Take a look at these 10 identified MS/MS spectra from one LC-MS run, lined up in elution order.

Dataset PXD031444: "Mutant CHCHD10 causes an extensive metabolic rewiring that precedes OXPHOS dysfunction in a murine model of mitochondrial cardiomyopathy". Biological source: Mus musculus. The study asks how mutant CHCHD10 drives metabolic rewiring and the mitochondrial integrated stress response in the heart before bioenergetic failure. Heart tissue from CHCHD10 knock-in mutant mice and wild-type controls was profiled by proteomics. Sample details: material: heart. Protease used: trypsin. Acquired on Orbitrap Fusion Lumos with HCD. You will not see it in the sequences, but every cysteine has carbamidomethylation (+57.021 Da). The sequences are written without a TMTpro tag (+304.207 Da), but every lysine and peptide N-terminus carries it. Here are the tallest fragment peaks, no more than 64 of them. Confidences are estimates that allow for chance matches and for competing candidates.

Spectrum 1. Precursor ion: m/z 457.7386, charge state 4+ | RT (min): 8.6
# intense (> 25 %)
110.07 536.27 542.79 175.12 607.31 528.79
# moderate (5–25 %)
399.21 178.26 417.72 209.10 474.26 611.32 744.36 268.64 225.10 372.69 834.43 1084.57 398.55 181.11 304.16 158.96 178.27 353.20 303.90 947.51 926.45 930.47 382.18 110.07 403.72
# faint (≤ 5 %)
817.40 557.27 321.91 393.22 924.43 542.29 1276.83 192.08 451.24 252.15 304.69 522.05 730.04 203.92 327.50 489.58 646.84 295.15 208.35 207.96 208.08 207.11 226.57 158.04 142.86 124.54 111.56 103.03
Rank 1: ERDELHHAHSHR - 99%
Error: +2.4 ppm
Measured neutral mass: 1826.925 Da
Order taken from the database: E1-D3, S10-H11
Interpreted peaks: 110.07: H immonium, 175.12: y1, 181.11: int HA-CO, 209.10: int HA, 225.10: int HS, 268.64: y4^2+, 295.15: y2-NH3, 304.16: y5^2+, 353.20: b3^2+, 372.69: y6^2+, 382.18: y3-NH3, 399.21: y3, 417.72: b4^2+, 474.26: b5^2+, 536.27: y4, 542.79: b6^2+, 607.31: y5, 611.32: b7^2+, 646.84: b8^2+, 744.36: y6, 817.40: b4-NH3, 834.43: b4, 947.51: b5, 1084.57: b6

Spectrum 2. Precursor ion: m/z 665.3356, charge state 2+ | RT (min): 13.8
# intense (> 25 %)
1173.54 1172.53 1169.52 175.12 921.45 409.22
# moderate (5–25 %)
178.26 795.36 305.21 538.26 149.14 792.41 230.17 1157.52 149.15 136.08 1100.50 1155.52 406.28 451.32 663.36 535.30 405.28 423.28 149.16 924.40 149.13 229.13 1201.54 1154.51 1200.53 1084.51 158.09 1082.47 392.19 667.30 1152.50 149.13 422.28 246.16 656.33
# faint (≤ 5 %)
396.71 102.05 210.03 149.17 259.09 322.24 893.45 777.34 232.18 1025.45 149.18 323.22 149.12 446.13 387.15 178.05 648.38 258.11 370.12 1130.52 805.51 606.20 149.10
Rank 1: TEQEEYAR - 99%
Error: +2.5 ppm
Measured neutral mass: 1328.657 Da
Order taken from the database: none
Interpreted peaks: 102.05: E immonium, 136.08: Y immonium, 158.09: y1-NH3, 175.12: y1, 229.13: y2-NH3, 246.16: y2, 305.21: intact tag, 387.15: int EQE, 392.19: y3-NH3, 409.22: y3, 535.30: b2, 538.26: y4, 656.33: p-H2O^2+, 663.36: b3, 667.30: y5, 777.34: y6-H2O, 792.41: b4, 795.36: y6, 893.45: a5, 921.45: b5, 924.40: y7, 1084.51: b6

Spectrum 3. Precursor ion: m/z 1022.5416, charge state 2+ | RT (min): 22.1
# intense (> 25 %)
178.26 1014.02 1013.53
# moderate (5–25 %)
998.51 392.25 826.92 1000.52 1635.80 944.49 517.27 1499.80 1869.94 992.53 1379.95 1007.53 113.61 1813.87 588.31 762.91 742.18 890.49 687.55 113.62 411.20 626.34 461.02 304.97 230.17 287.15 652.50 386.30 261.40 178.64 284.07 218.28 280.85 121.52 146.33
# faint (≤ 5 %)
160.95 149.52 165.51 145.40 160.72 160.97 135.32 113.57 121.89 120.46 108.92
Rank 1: SPSWQRPNQAAPSTGR - 90%
Error: +5.7 ppm
Measured neutral mass: 2043.069 Da
Order taken from the database: P2-R6, P7-A10, P12-G15
Interpreted peaks: 392.25: b1, 411.20: int PNQA, 517.27: y5, 588.31: y6, 826.92: y15^2+, 998.51: y10, 1013.53: p-H2O^2+, 1014.02: p-NH3^2+, 1635.80: y15-NH3, 1869.94: b15

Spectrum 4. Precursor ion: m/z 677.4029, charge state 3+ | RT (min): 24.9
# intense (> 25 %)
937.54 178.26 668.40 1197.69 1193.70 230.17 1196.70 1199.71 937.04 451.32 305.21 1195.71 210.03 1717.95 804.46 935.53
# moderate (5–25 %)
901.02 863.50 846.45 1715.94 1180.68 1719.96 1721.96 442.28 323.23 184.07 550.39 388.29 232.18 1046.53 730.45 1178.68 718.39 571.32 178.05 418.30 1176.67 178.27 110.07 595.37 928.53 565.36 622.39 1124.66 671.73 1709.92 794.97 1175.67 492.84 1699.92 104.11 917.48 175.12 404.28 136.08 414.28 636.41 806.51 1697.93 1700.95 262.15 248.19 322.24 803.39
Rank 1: HEFQAETKK - 90%
Error: +4.5 ppm
Measured neutral mass: 2029.187 Da
Order taken from the database: T7-K8
Interpreted peaks: 110.07: H immonium, 305.21: intact tag, 414.28: a1, 442.28: b1, 451.32: y1, 492.84: y3^2+, 571.32: b2, 671.73: p-NH3^3+, 718.39: b3, 730.45: y7^2+, 794.97: y8^2+, 846.45: b4, 917.48: b5, 1046.53: b6

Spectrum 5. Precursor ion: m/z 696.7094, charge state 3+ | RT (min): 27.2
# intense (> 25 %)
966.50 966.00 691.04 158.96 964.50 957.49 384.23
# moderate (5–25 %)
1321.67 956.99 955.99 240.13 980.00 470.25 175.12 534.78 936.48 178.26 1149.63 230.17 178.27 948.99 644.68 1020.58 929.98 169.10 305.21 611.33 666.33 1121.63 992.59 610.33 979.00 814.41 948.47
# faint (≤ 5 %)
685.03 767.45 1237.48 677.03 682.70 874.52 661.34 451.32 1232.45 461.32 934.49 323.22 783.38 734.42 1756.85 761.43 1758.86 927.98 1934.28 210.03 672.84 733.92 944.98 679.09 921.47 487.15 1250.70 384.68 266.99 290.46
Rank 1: RMSVIEEGDCKR - 90%
Error: -2.3 ppm
Measured neutral mass: 2087.106 Da
Order taken from the database: M2-E6, G8-D9, C10-K11
Interpreted peaks: 175.12: y1, 305.21: intact tag, 384.23: y3^2+, 461.32: b1, 470.25: y5^2+, 534.78: y6^2+, 661.34: b9^2+, 691.04: p-NH3^3+, 761.43: b4-NH3, 767.45: y3, 814.41: y11^2+, 874.52: b5-NH3, 948.99: b11-NH3^2+, 992.59: a6, 1020.58: b6, 1121.63: a7, 1149.63: b7, 1321.67: b9

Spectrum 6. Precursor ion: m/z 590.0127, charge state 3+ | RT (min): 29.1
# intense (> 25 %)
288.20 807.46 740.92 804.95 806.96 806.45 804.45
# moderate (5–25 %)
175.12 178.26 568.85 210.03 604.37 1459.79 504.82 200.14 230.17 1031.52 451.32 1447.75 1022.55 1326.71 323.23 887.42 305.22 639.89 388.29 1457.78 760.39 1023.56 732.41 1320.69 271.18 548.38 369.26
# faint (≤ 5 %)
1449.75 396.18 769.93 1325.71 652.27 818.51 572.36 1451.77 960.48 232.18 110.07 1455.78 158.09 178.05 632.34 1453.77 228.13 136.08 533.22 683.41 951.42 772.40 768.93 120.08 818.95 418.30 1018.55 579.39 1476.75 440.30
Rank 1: KAAEQAASDLR - 99%
Error: +1.5 ppm
Measured neutral mass: 1767.016 Da
Order taken from the database: none
Interpreted peaks: 158.09: y1-NH3, 175.12: y1, 271.18: y2-NH3, 288.20: y2, 305.22: intact tag, 369.26: b1^2+, 440.30: b3^2+, 504.82: b4^2+, 568.85: b5^2+, 604.37: b6^2+, 632.34: y6, 639.89: b7^2+, 683.41: b8^2+, 732.41: b9-NH3^2+, 740.92: b9^2+, 760.39: y7, 960.48: y9, 1031.52: y10

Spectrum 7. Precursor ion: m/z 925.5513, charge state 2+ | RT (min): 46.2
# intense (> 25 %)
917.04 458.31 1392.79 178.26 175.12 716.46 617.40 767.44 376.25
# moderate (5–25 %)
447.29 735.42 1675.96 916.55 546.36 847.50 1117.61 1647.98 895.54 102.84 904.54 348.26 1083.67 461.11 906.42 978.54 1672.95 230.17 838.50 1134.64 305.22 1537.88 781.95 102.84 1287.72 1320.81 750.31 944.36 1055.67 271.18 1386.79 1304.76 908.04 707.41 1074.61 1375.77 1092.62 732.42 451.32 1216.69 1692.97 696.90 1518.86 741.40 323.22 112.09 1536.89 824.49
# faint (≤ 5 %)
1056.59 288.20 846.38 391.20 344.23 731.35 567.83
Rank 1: AAVAVPNRPPDAVLR - 99%
Error: +1.2 ppm
Measured neutral mass: 1849.088 Da
Order taken from the database: P6-R8, P9-D11
Interpreted peaks: 112.09: R-NH3 immonium, 175.12: y1, 271.18: y2-NH3, 288.20: y2, 305.22: intact tag, 348.26: a1, 376.25: b1, 447.29: b2, 458.31: y4, 546.36: b3, 567.83: y10^2+, 617.40: b4, 696.90: b11^2+, 716.46: b5, 732.42: b12^2+, 767.44: y7, 781.95: b13^2+, 838.50: b14^2+, 916.55: p-H2O^2+, 917.04: p-NH3^2+, 1055.67: a8, 1083.67: b8, 1117.61: y10-NH3, 1134.64: y10, 1216.69: y11-NH3, 1287.72: y12-NH3, 1375.77: b11-NH3, 1386.79: y13-NH3, 1392.79: b11

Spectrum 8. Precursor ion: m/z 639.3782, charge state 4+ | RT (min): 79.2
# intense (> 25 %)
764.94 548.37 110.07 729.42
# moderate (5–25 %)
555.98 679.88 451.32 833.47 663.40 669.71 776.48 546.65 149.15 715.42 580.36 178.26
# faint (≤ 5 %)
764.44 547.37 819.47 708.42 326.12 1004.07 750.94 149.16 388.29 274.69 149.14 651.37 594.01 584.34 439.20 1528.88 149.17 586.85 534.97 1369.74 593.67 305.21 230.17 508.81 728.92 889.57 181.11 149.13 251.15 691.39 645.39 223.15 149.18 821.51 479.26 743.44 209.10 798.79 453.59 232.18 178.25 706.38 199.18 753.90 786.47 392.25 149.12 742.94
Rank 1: ALERLEGVEGVAHIIDPK - 99%
Error: +2.4 ppm
Measured neutral mass: 2553.484 Da
Order taken from the database: A1-E6, G7-V8
Interpreted peaks: 110.07: H immonium, 181.11: int AH-CO, 209.10: int AH, 223.15: int HI-CO, 251.15: int HI, 274.69: y2^2+, 305.21: intact tag, 451.32: y1, 479.26: int HIID, 508.81: b6^2+, 548.37: y2, 555.98: b13^3+, 586.85: b8^2+, 593.67: b14^3+, 594.01: b14^3+ isotope, 645.39: y3-H2O, 651.37: b9^2+, 663.40: y3, 669.71: b16^3+, 679.88: b10^2+, 729.42: b11^2+, 764.94: b12^2+, 776.48: y4, 833.47: b13^2+, 889.57: y5, 1004.07: b16^2+, 1528.88: b12

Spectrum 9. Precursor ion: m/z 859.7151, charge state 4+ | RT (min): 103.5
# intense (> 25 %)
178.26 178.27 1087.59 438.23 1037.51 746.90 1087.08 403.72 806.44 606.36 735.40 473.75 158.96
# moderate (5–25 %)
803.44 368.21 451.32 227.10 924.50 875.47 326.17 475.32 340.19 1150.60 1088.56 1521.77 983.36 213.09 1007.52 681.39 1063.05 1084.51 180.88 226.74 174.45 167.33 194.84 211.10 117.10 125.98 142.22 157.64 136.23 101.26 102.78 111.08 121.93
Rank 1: AVMEACALLPDLEILPSGDRTEIGEK - 90%
Error: +0.8 ppm
Measured neutral mass: 3434.831 Da
Order taken from the database: A1-V2, C6-A7, P10-L12, E13-I14, P16-E25
Interpreted peaks: 326.17: int LPD, 451.32: y1, 475.32: b2, 606.36: b3, 735.40: b4, 746.90: y11^2+, 803.44: y12^2+, 806.44: b5, 924.50: y14^2+, 1037.51: b7, 1087.08: y17^2+, 1087.59: y17^2+ isotope, 1150.60: b8

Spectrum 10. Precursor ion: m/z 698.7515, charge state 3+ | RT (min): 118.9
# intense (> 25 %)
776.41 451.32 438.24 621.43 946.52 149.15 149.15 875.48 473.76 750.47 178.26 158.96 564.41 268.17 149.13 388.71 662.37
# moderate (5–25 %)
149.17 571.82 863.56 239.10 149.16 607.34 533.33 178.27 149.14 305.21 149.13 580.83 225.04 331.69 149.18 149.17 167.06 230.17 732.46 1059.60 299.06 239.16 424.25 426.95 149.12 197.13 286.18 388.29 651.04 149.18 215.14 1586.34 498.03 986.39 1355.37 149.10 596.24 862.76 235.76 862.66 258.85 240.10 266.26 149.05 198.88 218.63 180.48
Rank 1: EVENVAITALEGLK - 99%
Error: +4.7 ppm
Measured neutral mass: 2093.233 Da
Order taken from the database: E1-V2, T8-A9
Interpreted peaks: 268.17: int AIT-H2O, 286.18: int AIT, 305.21: intact tag, 451.32: y1, 533.33: b2, 564.41: y2, 621.43: y3, 662.37: b3, 732.46: y4-H2O, 750.47: y4, 776.41: b4, 863.56: y5, 875.48: b5, 946.52: b6, 1059.60: b7